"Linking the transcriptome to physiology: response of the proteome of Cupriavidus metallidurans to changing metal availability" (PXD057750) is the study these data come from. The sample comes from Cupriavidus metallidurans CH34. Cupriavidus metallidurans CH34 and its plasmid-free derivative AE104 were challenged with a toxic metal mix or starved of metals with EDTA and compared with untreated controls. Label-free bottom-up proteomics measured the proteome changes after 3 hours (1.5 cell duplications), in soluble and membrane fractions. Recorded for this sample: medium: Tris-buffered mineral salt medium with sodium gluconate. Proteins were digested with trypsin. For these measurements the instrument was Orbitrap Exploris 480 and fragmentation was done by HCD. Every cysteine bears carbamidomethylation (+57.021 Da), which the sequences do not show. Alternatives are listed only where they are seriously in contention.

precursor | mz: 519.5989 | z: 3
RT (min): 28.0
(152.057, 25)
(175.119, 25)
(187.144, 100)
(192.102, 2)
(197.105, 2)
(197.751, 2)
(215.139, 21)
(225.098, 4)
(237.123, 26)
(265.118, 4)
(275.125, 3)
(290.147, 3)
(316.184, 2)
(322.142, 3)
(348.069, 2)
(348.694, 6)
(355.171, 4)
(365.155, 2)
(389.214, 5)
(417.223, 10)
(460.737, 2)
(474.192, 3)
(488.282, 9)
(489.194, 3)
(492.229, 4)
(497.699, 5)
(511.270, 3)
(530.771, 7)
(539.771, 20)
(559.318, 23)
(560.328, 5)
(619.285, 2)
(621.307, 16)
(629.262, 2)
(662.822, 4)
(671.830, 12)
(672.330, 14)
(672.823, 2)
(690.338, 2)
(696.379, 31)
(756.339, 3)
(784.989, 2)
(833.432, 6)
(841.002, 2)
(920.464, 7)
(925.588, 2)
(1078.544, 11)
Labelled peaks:
* 175.119 = y1
* 290.147 = y2
* 389.214 = y3
* 488.282 = y4
* 559.318 = y5
* 696.379 = y6
* 348.694 = y6^2+
* 833.432 = y7
* 417.223 = y7^2+
* 920.464 = y8
* 460.737 = y8^2+
* 511.270 = y9^2+
* 1078.544 = y10
* 539.771 = y10^2+
* 621.307 = y11^2+
* 671.830 = y12^2+
* 215.139 = b2
* 316.184 = b3
* 530.771 = y10-H2O^2+
* 662.822 = y12-H2O^2+
* 187.144 = a2
* 197.105 = int(SH-CO)
* 225.098 = int(SH)
* 237.123 = int(TY-CO)
* 265.118 = int(TY)
* 275.125 = int(HH)
* 322.142 = int(TYG)
* 672.330 = y12^2+ M+1
Possible identities:
  TLTYGTSHHAVVDR, probability 0.99
Molecular formula: C67H105N21O22; Theoretical neutral mass: 1555.7743 Da; Intensity explained: 84%; Backbone bonds with an ion: 12 of 13; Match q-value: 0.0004; Protein's organism: Cupriavidus metallidurans; Termini: one end was not made by the enzyme; Order taken from the database: T1-L2